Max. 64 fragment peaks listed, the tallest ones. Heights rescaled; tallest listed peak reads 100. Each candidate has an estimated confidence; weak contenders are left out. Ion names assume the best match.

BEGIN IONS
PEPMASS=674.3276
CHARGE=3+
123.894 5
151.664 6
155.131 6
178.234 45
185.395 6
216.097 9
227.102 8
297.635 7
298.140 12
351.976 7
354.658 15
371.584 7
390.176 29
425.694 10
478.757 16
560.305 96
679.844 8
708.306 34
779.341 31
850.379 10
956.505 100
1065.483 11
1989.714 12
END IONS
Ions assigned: 216.097 [internal SQ], 227.102 [internal PE], 297.635 [b7++], 298.140 [internal PEA], 354.658 [b8++], 390.176 [b9++], 425.694 [b10++], 478.757 [y9++], 560.305 [y5], 708.306 [b8], 779.341 [b9], 850.379 [b10], 956.505 [y9], 1065.483 [b12]
Likeliest peptide: HAAAGADNAASQPEAVPTTNK
Estimated confidence: 90%
Alternative assignments: n/a
PTMs: none
Calculated mass: 2019.9610 Da
Error: -0.0 ppm
Explained intensity: 79%
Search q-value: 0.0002
Protein: Coiled-coil domain-containing protein AGAP005037 isoform X1 (LOC113504335, A0A7E5WNY7)
Position in protein: 1615-1635
Taxon: Trichoplusia ni
Observed mass: 2019.961 Da
Order taken from the database: H1-D7, S11-Q12, P13-V16, P17-K21

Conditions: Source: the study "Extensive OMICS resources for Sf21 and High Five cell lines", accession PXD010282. The study covers Spodoptera frugiperda and Trichoplusia ni. Experimental condition: strain: High Five; material: cells; extract: tryptic peptides, high pH reversed-phase prefractionated; method: MaxQuant Andromeda peak list, HCD FTMS. Protease for the digest: trypsin. The peak lists were processed by MaxQuant, which moves fragments of known charge to their 1+ m/z.